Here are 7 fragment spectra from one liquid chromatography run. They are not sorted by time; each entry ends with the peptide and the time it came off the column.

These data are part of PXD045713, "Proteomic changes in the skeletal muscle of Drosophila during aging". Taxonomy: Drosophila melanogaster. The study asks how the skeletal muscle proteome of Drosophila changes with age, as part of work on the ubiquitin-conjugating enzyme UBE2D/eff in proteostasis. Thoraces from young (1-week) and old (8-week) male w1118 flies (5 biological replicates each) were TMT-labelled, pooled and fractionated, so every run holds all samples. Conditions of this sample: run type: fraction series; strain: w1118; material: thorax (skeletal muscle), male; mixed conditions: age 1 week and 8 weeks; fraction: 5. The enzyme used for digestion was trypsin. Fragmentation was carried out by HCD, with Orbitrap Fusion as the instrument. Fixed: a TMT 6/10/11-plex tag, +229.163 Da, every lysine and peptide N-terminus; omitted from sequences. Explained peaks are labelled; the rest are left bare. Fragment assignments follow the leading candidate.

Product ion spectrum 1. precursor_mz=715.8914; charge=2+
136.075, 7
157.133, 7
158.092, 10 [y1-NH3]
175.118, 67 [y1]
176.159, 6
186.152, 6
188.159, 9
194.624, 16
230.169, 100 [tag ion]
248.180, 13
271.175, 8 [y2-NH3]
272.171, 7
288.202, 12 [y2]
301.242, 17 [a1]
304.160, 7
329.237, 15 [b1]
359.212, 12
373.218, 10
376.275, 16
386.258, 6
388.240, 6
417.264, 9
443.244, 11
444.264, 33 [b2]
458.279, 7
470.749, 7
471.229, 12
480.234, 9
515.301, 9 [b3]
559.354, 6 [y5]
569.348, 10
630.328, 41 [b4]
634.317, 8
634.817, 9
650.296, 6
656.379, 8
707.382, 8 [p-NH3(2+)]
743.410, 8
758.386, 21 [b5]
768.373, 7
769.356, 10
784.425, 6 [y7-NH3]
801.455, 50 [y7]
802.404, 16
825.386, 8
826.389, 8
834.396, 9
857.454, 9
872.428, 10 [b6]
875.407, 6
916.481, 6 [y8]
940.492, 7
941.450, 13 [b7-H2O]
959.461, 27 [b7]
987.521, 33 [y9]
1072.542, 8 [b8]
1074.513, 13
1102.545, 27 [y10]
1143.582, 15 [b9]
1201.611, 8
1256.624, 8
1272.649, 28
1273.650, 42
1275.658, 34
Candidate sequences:
- VDADQNSIAIR, 0.99
tR = 42.1 min

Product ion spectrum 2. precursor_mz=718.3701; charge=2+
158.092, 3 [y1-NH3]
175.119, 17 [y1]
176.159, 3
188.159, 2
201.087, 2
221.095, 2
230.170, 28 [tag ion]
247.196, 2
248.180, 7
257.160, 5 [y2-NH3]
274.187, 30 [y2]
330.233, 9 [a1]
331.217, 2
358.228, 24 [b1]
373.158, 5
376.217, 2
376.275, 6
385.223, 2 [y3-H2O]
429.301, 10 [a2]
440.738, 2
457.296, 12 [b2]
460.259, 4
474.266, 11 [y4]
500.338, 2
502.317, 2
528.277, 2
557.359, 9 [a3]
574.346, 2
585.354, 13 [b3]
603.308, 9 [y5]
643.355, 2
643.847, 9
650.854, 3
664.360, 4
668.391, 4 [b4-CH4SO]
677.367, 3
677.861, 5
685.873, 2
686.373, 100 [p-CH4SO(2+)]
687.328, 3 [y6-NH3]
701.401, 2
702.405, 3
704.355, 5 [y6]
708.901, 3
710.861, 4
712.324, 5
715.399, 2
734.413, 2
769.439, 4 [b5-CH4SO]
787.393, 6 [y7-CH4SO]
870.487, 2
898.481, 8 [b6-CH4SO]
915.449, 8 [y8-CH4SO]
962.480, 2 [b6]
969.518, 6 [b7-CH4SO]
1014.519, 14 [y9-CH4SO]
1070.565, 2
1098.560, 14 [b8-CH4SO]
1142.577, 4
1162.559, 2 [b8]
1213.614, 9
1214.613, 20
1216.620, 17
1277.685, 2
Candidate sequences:
- QVQM[Oxidation]TEAEVR, 0.99
tR = 35.3 min

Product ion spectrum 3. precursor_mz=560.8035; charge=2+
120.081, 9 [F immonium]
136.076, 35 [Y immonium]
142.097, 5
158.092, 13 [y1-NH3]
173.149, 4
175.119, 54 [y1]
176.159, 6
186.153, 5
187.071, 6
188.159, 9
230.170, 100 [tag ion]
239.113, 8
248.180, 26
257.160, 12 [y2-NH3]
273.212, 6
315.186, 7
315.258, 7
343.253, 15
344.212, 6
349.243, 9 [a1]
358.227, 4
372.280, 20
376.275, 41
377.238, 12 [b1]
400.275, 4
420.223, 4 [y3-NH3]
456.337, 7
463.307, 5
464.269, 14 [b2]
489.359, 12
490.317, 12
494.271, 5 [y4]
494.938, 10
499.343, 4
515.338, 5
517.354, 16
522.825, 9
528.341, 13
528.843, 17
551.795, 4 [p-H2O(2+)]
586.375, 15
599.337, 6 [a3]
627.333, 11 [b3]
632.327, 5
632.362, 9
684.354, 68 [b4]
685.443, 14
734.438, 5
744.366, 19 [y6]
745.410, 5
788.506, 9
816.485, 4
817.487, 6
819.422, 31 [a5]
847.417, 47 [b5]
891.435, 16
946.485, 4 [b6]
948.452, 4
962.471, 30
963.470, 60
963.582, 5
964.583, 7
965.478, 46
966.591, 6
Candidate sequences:
- FSYGYVR, 0.98
tR = 50.5 min

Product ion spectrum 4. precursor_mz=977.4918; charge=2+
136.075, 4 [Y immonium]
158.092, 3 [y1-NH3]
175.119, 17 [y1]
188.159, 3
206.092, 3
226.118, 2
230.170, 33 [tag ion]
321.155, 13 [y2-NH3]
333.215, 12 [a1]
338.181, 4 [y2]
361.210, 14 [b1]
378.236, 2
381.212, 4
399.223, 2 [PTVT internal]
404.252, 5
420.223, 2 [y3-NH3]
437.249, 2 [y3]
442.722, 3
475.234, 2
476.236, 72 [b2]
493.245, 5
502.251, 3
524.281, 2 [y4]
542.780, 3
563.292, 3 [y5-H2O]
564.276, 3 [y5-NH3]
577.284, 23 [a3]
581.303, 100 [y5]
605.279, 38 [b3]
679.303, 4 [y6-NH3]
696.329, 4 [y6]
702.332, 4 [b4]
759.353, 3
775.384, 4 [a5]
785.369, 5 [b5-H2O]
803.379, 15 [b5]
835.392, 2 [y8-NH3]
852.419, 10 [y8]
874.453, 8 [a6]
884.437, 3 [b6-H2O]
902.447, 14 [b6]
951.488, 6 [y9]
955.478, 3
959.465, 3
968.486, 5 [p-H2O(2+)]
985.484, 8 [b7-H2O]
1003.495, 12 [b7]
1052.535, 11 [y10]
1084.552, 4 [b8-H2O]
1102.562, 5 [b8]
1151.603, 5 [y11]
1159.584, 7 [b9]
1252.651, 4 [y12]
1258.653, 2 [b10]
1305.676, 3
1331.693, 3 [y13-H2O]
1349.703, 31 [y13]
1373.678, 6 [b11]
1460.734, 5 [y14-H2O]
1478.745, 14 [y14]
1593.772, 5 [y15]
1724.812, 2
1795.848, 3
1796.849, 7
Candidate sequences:
- MDEPTVTVGVDGSVYR, 0.99
tR = 66.6 min

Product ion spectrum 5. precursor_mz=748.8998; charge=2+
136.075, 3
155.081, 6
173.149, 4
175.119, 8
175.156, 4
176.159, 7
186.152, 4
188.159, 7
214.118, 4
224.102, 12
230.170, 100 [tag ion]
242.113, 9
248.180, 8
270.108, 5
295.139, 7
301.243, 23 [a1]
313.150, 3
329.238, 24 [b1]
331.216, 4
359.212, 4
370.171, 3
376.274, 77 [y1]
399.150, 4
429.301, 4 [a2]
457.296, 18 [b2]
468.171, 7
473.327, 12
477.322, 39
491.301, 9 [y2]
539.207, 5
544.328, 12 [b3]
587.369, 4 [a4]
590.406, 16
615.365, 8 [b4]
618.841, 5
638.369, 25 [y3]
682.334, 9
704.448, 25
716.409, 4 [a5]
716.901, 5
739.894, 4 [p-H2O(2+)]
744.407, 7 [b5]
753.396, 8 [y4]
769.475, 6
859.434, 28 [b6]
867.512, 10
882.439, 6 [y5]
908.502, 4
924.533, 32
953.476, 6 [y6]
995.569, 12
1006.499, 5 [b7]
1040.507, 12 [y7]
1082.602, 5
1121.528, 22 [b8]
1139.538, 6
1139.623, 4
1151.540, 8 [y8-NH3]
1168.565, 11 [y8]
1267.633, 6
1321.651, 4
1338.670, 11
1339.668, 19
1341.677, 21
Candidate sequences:
- VQSAEDFDK, 0.99
tR = 44.5 min

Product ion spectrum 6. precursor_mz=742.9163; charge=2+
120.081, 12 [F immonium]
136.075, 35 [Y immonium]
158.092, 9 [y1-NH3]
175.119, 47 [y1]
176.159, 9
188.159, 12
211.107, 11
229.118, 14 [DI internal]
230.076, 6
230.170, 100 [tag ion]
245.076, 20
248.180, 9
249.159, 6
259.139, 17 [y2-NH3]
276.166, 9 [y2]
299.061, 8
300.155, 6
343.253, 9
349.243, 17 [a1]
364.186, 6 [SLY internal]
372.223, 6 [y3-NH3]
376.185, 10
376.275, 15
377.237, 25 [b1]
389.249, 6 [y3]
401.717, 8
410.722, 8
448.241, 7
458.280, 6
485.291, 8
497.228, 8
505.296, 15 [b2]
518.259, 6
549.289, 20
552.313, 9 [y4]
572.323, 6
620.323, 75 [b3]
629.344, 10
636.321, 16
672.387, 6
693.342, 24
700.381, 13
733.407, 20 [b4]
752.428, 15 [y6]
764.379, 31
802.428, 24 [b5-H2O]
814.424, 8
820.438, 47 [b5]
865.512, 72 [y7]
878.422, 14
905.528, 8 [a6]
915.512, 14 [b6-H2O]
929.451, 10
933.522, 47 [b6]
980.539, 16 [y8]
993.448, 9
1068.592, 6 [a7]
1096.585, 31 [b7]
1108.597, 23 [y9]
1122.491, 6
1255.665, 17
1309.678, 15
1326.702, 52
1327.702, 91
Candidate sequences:
- FQDISLYITR, 0.99
tR = 100.0 min

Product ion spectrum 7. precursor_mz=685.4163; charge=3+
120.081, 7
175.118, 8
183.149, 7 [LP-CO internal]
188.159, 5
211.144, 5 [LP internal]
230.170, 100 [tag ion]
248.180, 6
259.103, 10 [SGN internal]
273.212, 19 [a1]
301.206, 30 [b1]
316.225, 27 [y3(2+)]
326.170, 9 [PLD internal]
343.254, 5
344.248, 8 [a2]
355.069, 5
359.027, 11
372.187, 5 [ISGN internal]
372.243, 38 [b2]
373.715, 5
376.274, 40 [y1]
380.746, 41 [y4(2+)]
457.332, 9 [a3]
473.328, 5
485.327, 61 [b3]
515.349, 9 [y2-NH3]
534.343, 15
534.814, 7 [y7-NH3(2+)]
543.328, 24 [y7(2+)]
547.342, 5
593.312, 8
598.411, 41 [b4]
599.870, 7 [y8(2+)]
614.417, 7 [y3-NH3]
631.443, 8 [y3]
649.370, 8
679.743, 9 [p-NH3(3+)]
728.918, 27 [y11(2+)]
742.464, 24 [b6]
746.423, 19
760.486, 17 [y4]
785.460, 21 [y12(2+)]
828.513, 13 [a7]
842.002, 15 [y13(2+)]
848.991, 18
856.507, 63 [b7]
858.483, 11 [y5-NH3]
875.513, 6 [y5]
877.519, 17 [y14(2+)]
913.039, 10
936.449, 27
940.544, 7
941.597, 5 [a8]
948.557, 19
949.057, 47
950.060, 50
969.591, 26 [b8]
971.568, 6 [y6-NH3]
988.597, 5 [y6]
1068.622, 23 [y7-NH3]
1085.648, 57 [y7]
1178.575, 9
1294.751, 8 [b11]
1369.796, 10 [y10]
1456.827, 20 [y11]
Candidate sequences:
- AALISGNLPLDEVRK, 0.99
tR = 88.9 min